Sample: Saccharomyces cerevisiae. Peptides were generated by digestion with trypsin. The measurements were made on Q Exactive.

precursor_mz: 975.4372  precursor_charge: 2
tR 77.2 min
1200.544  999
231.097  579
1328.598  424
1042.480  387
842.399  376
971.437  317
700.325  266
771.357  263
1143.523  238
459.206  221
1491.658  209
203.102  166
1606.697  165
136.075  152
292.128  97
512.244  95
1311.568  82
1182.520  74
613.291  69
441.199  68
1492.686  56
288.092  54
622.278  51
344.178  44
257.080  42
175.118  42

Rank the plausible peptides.
TELDYQGTAEAASTSYSR
Confidence in the match: near certain

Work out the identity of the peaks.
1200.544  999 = y12
231.097  579 = b2
1328.598  424 = y13
1042.480  387 = y10
842.399  376 = y8
971.437  317 = y9
700.325  266 = y6
771.357  263 = y7
1143.523  238 = y11
459.206  221 = b4
1491.658  209 = y14
203.102  166 = a2
1606.697  165 = y15
136.075  152 = Imm-Y
292.128  97 = int YQ
512.244  95 = y4
1311.568  82 = y13-NH3
1182.520  74 = y12-H2O
613.291  69 = y5
441.199  68 = b4-H2O
1492.686  56 = unassigned
288.092  54 = unassigned
622.278  51 = b5
344.178  44 = b3
257.080  42 = unassigned
175.118  42 = y1

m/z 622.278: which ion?
It is b5 at m/z 622.278: the first 5 residues (TELDY), charge 1+.

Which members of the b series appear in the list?
b2, b3, b4 and b5.

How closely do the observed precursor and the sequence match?
A theoretical m/z of 975.4398 puts the error at -2.7 ppm.